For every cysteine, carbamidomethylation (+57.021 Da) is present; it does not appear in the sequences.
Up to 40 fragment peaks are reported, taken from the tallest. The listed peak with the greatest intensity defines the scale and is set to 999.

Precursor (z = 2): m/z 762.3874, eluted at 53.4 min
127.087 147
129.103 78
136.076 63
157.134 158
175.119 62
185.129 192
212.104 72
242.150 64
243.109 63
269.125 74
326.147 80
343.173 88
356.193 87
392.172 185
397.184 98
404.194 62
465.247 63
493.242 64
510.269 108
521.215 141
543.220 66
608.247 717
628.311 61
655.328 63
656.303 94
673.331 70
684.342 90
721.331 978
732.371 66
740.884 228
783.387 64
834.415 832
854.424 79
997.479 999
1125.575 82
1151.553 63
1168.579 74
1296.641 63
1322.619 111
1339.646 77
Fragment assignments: y1 +R (175.119), y3 +CG (392.172), y4 +E (521.215), y5 +S (608.247), y6 +L (721.331), y7 +I (834.415), y8 +Y (997.479), y9 +K(carb) (1168.579), y11 +GN (1339.646), b2 +IA (185.129), b3 +G (242.150), b4 +N (356.193), y9-NH3 (1151.553), y11-NH3 (1322.619), b5-NH3 (510.269), b6-NH3 (673.331), a2 (157.134), internal AGN (243.109), internal GNK(carb) (343.173), imm(Y) (136.076)
Assignment: IAGNK(carb)YILSECGR
How sure: 0.90
Formula: C64H106N20O21S | Monoisotopic mass: 1522.7562 Da | Mass error: +2.6 ppm | Bond coverage: 10 of 12 | Source protein: Large ribosomal subunit protein uL16 (rpl10e, Q6LXR0) | Organism: Methanococcus maripaludis | Measured neutral mass: 1522.760 Da | Order taken from the database: I1-A2, C11-G12

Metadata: Source species: Methanococcus maripaludis. Sample details: strain: JJ (DSM 2067); genome: CP026606; material: cells; medium: McSe medium. Proteolytic enzyme: trypsin. Acquisition: HCD on Q Exactive.